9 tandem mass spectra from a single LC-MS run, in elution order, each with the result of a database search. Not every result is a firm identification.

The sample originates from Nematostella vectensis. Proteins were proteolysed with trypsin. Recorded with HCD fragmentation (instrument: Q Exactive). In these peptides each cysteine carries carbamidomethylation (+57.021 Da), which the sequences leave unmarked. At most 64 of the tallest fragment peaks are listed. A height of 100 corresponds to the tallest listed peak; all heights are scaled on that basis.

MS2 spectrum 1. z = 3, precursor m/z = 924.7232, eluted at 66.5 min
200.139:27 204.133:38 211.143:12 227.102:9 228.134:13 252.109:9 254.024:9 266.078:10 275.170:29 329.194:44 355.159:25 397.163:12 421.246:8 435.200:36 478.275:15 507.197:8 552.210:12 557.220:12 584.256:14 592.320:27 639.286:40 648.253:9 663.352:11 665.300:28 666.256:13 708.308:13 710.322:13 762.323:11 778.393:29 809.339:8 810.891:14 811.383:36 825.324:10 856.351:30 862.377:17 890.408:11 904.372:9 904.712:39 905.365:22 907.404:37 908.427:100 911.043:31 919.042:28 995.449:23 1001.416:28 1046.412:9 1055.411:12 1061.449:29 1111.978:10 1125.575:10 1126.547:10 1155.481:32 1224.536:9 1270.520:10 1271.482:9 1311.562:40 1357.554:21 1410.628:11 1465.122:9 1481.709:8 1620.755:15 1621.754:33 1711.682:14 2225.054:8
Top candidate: [Carbamyl]-QQDHICVHPEQSDCSPTAGFCAGK
Posterior probability: 0.75
Runners-up: none
Ion assignments: 204.13 -> y2; 275.17 -> y3; 435.20 -> y4; 639.29 -> y6; 710.32 -> y7; 811.38 -> y8; 908.43 -> y9; 995.45 -> y10; 1155.48 -> y11; 1270.52 -> y12; 1357.55 -> y13; 1711.68 -> y16; 856.35 -> y16^2; 552.21 -> b4; 665.30 -> b5; 825.32 -> b6; 1061.45 -> b8; 708.31 -> b11^2; 809.34 -> b13^2; 890.41 -> y9-H2O; 919.04 -> parent-NH3^3; 227.10 -> internal PE; 355.16 -> internal PEQ; 397.16 -> internal CVH; 557.22 -> internal PEQSD

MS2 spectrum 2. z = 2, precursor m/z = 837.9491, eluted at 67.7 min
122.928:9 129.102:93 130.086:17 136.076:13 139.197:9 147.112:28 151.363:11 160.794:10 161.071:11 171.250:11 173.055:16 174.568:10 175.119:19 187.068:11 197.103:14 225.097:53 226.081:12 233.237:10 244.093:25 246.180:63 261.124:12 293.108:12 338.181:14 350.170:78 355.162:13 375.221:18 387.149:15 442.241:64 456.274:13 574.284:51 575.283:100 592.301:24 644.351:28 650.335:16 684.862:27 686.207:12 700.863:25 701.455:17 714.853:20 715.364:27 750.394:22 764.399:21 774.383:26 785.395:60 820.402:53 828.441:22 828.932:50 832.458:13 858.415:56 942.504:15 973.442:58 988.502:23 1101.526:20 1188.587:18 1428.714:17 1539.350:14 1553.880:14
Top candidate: GRIDGMLDDKVVEVK picked at isotope +1
Posterior probability: 0.99
Runners-up: none
Modifications: none
Chemical formula: C71H124N20O24S
Cleavages seen: 7 of 14
Organism: Nematostella vectensis
Ion assignments: 147.11 -> y1; 246.18 -> y2; 375.22 -> y3; 701.46 -> y6; 442.24 -> b4; 858.42 -> b8; 973.44 -> b9; 1101.53 -> b10; 650.34 -> b12^2; 1428.71 -> b13; 714.85 -> b13^2; 764.40 -> b14^2; 129.10 -> y1-H2O; 130.09 -> y1-NH3; 456.27 -> y4-H2O; 197.10 -> b2-NH3; 592.30 -> b11-NH3^2; 828.44 -> parent-H2O^2; 828.93 -> parent-NH3^2

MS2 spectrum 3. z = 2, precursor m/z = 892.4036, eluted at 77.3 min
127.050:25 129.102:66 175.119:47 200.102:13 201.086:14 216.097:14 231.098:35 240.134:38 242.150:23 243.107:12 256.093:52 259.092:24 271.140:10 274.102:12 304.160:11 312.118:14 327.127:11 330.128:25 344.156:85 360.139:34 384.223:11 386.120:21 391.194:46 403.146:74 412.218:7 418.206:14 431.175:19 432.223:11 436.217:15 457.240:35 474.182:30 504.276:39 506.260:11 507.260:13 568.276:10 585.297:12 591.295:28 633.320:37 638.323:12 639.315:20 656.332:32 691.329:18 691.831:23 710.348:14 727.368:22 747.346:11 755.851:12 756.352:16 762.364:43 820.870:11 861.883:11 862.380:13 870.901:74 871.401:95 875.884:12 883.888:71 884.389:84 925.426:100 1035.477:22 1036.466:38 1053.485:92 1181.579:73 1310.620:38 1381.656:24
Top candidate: [Carbamyl]-TEEAEKQYEEISER
Posterior probability: 0.90
Runners-up: none
Modifications: carbamylation on the N-terminus
Chemical formula: C73H114N20O32
Cleavages seen: 12 of 13
Organism: Nematostella vectensis
Ion assignments: 175.12 -> y1; 304.16 -> y2; 391.19 -> y3; 504.28 -> y4; 633.32 -> y5; 762.36 -> y6; 925.43 -> y7; 1053.49 -> y8; 1181.58 -> y9; 591.30 -> y9^2; 1310.62 -> y10; 1381.66 -> y11; 691.33 -> y11^2; 755.85 -> y12^2; 274.10 -> b2; 403.15 -> b3; 474.18 -> b4; 1035.48 -> y8-H2O; 1036.47 -> y8-NH3; 747.35 -> y12-NH3^2; 256.09 -> b2-H2O; 883.89 -> parent-NH3^2; 201.09 -> internal EA; 231.10 -> internal EE-CO; 259.09 -> internal EE; 312.12 -> internal EEA-H2O; 330.13 -> internal EEA; 457.24 -> internal AEKQ; 691.83 -> y11^2 isotope; 756.35 -> y12^2 isotope; 884.39 -> parent-NH3^2 isotope

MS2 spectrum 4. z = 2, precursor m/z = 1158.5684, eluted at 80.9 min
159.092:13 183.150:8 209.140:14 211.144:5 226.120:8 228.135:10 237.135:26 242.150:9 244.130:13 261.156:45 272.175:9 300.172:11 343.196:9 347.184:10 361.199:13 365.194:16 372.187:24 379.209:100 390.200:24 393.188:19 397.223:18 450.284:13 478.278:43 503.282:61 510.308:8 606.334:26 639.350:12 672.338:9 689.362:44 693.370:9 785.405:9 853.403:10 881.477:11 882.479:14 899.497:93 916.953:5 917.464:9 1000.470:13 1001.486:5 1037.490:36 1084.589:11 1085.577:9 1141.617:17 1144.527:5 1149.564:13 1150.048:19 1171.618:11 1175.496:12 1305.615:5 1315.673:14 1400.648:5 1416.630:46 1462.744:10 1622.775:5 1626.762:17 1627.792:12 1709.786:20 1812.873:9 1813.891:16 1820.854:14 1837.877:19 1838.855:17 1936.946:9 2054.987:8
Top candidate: IQHVQSCFGSSGQPLWLENK picked at isotope +1
Posterior probability: 0.99
Runners-up: none
Modifications: only the fixed ones
Chemical formula: C102H155N29O31S
Cleavages seen: 14 of 19
Organism: Nematostella vectensis
Ion assignments: 261.16 -> y2; 390.20 -> y3; 503.28 -> y4; 689.36 -> y5; 899.50 -> y7; 1084.59 -> y9; 1171.62 -> y10; 1315.67 -> y12; 1462.74 -> y13; 1622.78 -> y14; 1709.79 -> y15; 1837.88 -> y16; 1936.95 -> y17; 1037.49 -> y18^2; 242.15 -> b2; 379.21 -> b3; 478.28 -> b4; 606.33 -> b5; 693.37 -> b6; 853.40 -> b7; 1000.47 -> b8; 1144.53 -> b10; 1416.63 -> b13; 1626.76 -> b15; 1812.87 -> b16; 2054.99 -> b18; 244.13 -> y2-NH3; 372.19 -> y3-H2O; 672.34 -> y5-NH3; 785.41 -> y6-NH3; 881.48 -> y7-H2O; 882.48 -> y7-NH3; 1820.85 -> y16-NH3; 361.20 -> b3-H2O; 450.28 -> a4; 1149.56 -> parent-NH3^2; 183.15 -> internal PL-CO; 209.14 -> internal HV-CO; 211.14 -> internal PL; 226.12 -> internal QP; 228.14 -> internal VQ; 237.14 -> internal HV; 272.18 -> internal LW-CO; 300.17 -> internal LW; 365.19 -> internal QHV; 397.22 -> internal PLW; 510.31 -> internal PLWL; 639.35 -> internal PLWLE; 159.09 -> imm(W); 1813.89 -> b16 isotope

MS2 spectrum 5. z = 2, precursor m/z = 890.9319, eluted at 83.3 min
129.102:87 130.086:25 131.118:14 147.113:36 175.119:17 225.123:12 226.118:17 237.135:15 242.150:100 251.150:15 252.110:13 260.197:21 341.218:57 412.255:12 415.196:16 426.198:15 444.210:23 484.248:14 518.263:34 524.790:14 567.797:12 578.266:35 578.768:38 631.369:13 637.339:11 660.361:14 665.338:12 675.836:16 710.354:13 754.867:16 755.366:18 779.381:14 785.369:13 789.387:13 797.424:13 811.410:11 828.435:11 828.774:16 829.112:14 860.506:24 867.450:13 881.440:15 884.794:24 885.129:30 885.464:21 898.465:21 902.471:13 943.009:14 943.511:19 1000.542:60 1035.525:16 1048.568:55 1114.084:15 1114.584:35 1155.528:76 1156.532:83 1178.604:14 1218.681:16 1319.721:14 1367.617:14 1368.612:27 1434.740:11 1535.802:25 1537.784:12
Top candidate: IQVAPDPPAGMMSPPDR picked at isotope +2
Posterior probability: 0.80
Runners-up: none
Ion assignments: 175.12 -> y1; 484.25 -> y4; 1155.53 -> y11; 578.27 -> y11^2; 1367.62 -> y13; 242.15 -> b2; 341.22 -> b3; 412.26 -> b4; 225.12 -> b2-NH3; 226.12 -> internal PAG; 578.77 -> y11^2 isotope; 1156.53 -> y11 isotope; 1368.61 -> y13 isotope

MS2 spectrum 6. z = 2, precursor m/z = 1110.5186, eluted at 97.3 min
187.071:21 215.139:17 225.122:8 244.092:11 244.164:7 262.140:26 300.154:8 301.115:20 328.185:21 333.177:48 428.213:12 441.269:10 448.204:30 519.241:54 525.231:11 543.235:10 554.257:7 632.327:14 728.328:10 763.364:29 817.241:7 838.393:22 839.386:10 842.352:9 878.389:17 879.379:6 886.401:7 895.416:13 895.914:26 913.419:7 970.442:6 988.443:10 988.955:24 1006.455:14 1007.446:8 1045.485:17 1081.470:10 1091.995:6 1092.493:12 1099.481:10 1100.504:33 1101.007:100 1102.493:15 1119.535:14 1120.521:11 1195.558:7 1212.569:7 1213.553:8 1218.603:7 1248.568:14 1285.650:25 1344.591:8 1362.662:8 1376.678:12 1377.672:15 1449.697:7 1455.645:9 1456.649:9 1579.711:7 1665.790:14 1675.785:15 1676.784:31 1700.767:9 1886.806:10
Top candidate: ELGENPSDKEIQDMIADADK picked at isotope +2
Posterior probability: 0.99
Runners-up: none
Modifications: none
Chemical formula: C91H148N24O38S
Cleavages seen: 15 of 19
Organism: Nematostella vectensis
Ion assignments: 262.14 -> y2; 333.18 -> y3; 448.20 -> y4; 519.24 -> y5; 632.33 -> y6; 763.36 -> y7; 878.39 -> y8; 1006.46 -> y9; 1119.54 -> y10; 1248.57 -> y11; 1376.68 -> y12; 1675.79 -> y15; 838.39 -> y15^2; 895.42 -> y16^2; 988.44 -> y18^2; 300.15 -> b3; 543.24 -> b5; 842.35 -> b8; 970.44 -> b9; 1099.48 -> b10; 1212.57 -> b11; 1455.65 -> b13; 728.33 -> b13^2; 1102.49 -> y10-NH3; 886.40 -> y16-H2O^2; 225.12 -> b2-H2O; 525.23 -> b5-H2O; 1081.47 -> b10-H2O; 1195.56 -> b11-NH3; 215.14 -> a2; 1100.50 -> parent-H2O^2; 1101.01 -> parent-NH3^2; 187.07 -> internal GE; 244.09 -> internal EN; 301.12 -> internal GEN; 428.21 -> internal PSDK; 895.91 -> y16^2 isotope; 1377.67 -> y12 isotope; 1456.65 -> b13 isotope; 1676.78 -> y15 isotope

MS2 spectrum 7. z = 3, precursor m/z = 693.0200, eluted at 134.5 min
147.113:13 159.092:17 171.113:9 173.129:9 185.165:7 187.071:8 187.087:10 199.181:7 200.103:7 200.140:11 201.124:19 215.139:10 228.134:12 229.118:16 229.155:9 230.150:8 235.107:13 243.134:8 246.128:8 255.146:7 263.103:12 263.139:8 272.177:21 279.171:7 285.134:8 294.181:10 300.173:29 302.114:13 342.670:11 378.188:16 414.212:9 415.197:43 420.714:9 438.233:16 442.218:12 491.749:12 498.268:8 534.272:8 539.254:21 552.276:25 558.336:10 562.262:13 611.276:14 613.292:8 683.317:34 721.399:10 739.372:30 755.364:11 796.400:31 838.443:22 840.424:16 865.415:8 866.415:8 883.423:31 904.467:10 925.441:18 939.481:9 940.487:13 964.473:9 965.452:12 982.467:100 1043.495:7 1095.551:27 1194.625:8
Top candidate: [Carbamyl]-TKPQDAAQVLGELMNGSFK
Posterior probability: 0.85
Runners-up: none
Modifications: carbamylation on the N-terminus
Chemical formula: C89H145N25O30S
Cleavages seen: 14 of 18
Organism: Nematostella vectensis
Ion assignments: 147.11 -> y1; 294.18 -> y2; 438.23 -> y4; 552.28 -> y5; 683.32 -> y6; 796.40 -> y7; 925.44 -> y8; 982.47 -> y9; 1095.55 -> y10; 1194.63 -> y11; 498.27 -> b4; 613.29 -> b5; 342.67 -> b6^2; 755.36 -> b7; 378.19 -> b7^2; 883.42 -> b8; 442.22 -> b8^2; 491.75 -> b9^2; 534.27 -> y5-H2O; 255.15 -> b2-H2O; 865.42 -> b8-H2O; 964.47 -> b9-H2O; 171.11 -> internal LG; 187.07 -> internal DA; 200.10 -> internal AQ; 200.14 -> internal QV-CO; 215.14 -> internal EL-CO; 228.13 -> internal QV; 235.11 -> internal SF; 243.13 -> internal EL; 611.28 -> internal PQDAAQ; 866.42 -> b8-H2O isotope

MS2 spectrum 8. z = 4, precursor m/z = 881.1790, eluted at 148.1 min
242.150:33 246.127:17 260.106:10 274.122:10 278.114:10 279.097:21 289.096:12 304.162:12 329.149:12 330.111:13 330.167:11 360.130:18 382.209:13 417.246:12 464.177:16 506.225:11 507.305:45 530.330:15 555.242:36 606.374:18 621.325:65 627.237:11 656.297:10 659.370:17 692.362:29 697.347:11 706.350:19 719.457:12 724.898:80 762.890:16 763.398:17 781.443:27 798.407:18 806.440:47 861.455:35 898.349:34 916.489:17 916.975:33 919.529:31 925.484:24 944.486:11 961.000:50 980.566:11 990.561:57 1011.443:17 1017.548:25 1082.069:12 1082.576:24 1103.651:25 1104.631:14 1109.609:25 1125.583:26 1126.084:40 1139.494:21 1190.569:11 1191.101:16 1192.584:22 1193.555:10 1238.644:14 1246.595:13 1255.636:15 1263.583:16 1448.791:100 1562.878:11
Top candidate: YDANYDGVIQMSELAQCLPLEENFLVGFRK picked at isotope +2
Posterior probability: 0.98
Runners-up: none
Modifications: only the fixed ones
Chemical formula: C157H239N39O49S2
Cleavages seen: 20 of 29
Organism: Nematostella vectensis
Ion assignments: 507.31 -> y4; 606.37 -> y5; 719.46 -> y6; 980.57 -> y8; 1109.61 -> y9; 1238.64 -> y10; 1448.79 -> y12; 724.90 -> y12^2; 781.44 -> y13^2; 861.46 -> y14^2; 925.48 -> y15^2; 961.00 -> y16^2; 1017.55 -> y17^2; 1082.07 -> y18^2; 1125.58 -> y19^2; 1191.10 -> y20^2; 279.10 -> b2; 464.18 -> b4; 627.24 -> b5; 898.35 -> b8; 1011.44 -> b9; 1139.49 -> b10; 916.49 -> y15-H2O^2; 916.98 -> y15-NH3^2; 242.15 -> internal IQ; 246.13 -> internal CL-CO; 260.11 -> internal QM; 274.12 -> internal CL; 278.11 -> internal NY; 289.10 -> internal QC; 330.17 -> internal SEL; 360.13 -> internal AQC; 417.25 -> internal FLVG; 1082.58 -> y18^2 isotope; 1126.08 -> y19^2 isotope

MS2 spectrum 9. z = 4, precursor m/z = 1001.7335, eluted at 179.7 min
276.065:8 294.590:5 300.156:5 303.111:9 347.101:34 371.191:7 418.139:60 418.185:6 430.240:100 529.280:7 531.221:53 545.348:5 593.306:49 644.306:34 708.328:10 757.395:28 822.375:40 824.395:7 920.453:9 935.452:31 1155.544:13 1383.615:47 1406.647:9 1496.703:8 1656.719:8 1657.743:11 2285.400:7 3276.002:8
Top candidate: DCAAIILYTAENATQVALDAIQCLGGNGYINDYPTGR picked at isotope +2
Posterior probability: 0.85
Runners-up: none
Modifications: only the fixed ones
Chemical formula: C172H269N47O59S2
Cleavages seen: 17 of 36
Organism: Nematostella vectensis
Ion assignments: 430.24 -> y4; 593.31 -> y5; 708.33 -> y6; 822.38 -> y7; 935.45 -> y8; 1155.54 -> y10; 1383.62 -> y13; 1496.70 -> y14; 1656.72 -> y15; 276.07 -> b2; 347.10 -> b3; 418.14 -> b4; 531.22 -> b5; 644.31 -> b6; 757.40 -> b7; 920.45 -> b8; 1406.65 -> b13; 300.16 -> internal ALD; 303.11 -> internal CAA; 371.19 -> internal ALDA